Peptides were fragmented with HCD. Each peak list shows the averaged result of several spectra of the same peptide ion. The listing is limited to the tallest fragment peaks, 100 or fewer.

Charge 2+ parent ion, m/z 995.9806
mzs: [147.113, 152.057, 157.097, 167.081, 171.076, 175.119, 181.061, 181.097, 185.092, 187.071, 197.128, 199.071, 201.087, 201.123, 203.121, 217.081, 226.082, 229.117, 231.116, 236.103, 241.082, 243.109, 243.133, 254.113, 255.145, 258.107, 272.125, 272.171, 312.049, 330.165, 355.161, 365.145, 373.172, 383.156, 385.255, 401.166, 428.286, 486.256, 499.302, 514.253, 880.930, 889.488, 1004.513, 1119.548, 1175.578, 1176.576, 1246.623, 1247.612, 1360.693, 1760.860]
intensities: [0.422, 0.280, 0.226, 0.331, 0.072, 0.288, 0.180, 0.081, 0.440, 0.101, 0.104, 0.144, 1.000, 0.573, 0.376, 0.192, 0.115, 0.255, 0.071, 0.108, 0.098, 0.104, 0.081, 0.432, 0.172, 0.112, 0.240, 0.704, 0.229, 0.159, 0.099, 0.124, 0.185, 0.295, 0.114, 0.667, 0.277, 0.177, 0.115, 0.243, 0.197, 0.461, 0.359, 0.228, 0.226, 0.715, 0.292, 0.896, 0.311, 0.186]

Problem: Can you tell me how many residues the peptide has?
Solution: The peptide has 18 residues.

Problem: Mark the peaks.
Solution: 1247.612 = y_11, 1176.576 = y_10, 272.171 = y_2, 401.166 = internal-PSSE, 889.488 = y_7, 254.113 = internal-PSS-H2O, 203.121 = a_2, 1004.513 = y_8, 1360.693 = y_12, 175.119 = y_1, 514.253 = internal-PSSEI, 272.125 = internal-PSS, 1119.548 = y_9, 880.930 = y_16++, 1760.860 = y_16, 255.145 = y_2-NH3, 330.165 = internal-SEI, 499.302 = y_4, 385.255 = y_3, 231.116 = b_2

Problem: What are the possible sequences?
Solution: MVPSSEIAGN(+0.98)DYNLNIPR - firm, 99%

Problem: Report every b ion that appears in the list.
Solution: b2.

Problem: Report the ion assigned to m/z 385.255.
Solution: m/z 385.255 is assigned as y_3, that is, the last 3 residues (IPR), charge 1+.

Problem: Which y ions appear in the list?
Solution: y1, y2, y3, y4, y7, y8, y9, y10, y11, y12 and y16.